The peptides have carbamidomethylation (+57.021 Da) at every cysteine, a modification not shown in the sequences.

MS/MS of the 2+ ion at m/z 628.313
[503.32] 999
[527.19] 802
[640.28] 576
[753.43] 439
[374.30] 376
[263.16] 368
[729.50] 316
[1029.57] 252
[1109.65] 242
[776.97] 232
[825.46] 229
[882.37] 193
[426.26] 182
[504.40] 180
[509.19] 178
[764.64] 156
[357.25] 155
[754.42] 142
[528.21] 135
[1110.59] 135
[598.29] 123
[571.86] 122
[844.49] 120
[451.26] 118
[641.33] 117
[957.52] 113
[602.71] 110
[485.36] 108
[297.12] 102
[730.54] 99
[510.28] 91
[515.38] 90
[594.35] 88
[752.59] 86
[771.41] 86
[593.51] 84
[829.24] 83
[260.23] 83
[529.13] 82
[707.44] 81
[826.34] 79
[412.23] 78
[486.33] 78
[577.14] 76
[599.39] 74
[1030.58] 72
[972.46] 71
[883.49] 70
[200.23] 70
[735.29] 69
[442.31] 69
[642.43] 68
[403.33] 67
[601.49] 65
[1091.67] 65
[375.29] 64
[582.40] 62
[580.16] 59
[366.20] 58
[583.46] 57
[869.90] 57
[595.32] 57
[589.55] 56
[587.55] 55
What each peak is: 260.23 (y2) | 374.30 (y3) | 503.32 (y4) | 729.50 (y6) | 844.49 (y7) | 297.12 (b3) | 412.23 (b4) | 527.19 (b5) | 640.28 (b6) | 753.43 (b7) | 882.37 (b8) | 1109.65 (b10) | 357.25 (y3-NH3) | 485.36 (y4-H2O) | 509.19 (b5-H2O) | 735.29 (b7-H2O) | 1091.67 (b10-H2O) | 375.29 (y3+i) | 504.40 (y4+i) | 528.21 (b5+i) | 641.33 (b6+i) | 730.54 (y6+i) | 754.42 (b7+i) | 883.49 (b8+i) | 1110.59 (b10+i)
Candidates, best first:
#1 [Gln->pyro-Glu]-QGQDDLLENIK	firm
Calculated monoisotopic mass: 1254.6092 Da; Intensity explained: 59%; Backbone bonds with an ion: 8 of 10; Species: Homo sapiens; Order taken from the database: Q1-Q3

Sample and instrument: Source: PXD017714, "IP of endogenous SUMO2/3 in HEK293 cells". Sample species: Homo sapiens. The study identifies endogenously SUMO2/3-modified proteins in HEK293 cells with tetracycline-induced BirA*-glucocorticoid receptor expression. Cells were treated with dexamethasone or ethanol vehicle, combined with heat shock (43 °C) or normal temperature (37 °C), in two biological replicates, and a normal IgG immunoprecipitation served as control. Sample details: strain: HEK293 Flp-In T-REx; material: cells; genotype: tetracycline-inducible BirA*-glucocorticoid receptor (wild type GR); treatment: vehicle (ethanol); time: 2 h; temperature: 37 °C (no heat shock); extract: SUMO2/3 immunoprecipitation. Proteolytic enzyme: trypsin. The instrument was LTQ Orbitrap Elite, and the fragmentation method was CID. The fragment scans are low resolution (about ±0.5 m/z).